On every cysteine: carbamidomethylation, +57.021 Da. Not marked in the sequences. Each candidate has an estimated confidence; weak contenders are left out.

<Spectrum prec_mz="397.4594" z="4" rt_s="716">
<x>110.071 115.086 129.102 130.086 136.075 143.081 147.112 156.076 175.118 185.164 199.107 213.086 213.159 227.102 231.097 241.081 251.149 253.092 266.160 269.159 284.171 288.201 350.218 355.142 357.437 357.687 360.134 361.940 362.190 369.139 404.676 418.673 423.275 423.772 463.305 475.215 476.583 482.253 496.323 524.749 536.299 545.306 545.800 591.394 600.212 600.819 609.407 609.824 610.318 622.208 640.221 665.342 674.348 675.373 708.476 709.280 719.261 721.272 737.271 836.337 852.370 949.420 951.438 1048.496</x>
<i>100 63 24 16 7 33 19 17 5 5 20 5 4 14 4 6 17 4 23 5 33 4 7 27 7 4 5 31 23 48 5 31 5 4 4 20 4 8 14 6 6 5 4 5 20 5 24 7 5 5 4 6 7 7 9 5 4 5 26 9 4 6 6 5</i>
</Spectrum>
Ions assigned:
147.11  y1 +K
284.17  y2 +H
496.32  y4 +VL
609.41  y5 +L
708.48  y6 +V
545.31  y9++ +EDH
609.82  y10++ +E
674.35  y11++ +E
482.25  y12+++ +P
361.94  y12++++
143.08  b2 +AA
129.10  y1-H2O
130.09  y1-NH3
266.16  y2-H2O
536.30  y9-H2O++
600.82  y10-H2O++
665.34  y11-H2O++
115.09  a2
185.16  internal-VL-CO
199.11  internal-PE-CO
213.16  internal-VL
227.10  internal-PE
251.15  internal-LH
253.09  internal-DH
350.22  internal-HVL
463.31  internal-LVLH
600.21  internal-PEEED
737.27  internal-PEEEDH
110.07  H immonium
362.19  y12++++ 13C
Leading candidate: AAPEEEDHVLVLHK (firm, 99%)
Molecular formula: C70H111N19O23 | Matched intensity: 66% | Cleavages seen: 9 of 13 | Precursor neutral mass: 1585.808 Da | Specificity: one end was not made by the enzyme | Residues the ladder does not order: E6-H8, V11-L12

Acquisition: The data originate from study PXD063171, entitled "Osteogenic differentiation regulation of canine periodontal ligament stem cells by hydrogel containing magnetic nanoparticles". Sample from Canis lupus lupus. Proteins extracted in urea/TEAB with protease inhibitor (EasyPep kit), reduced with TCEP, alkylated with iodoacetamide, digested 3 h, cleaned up, dried and resuspended in 0.1% formic acid; analysed on a Q Exactive. The digest was prepared with trypsin. Instrument for these spectra: Q Exactive.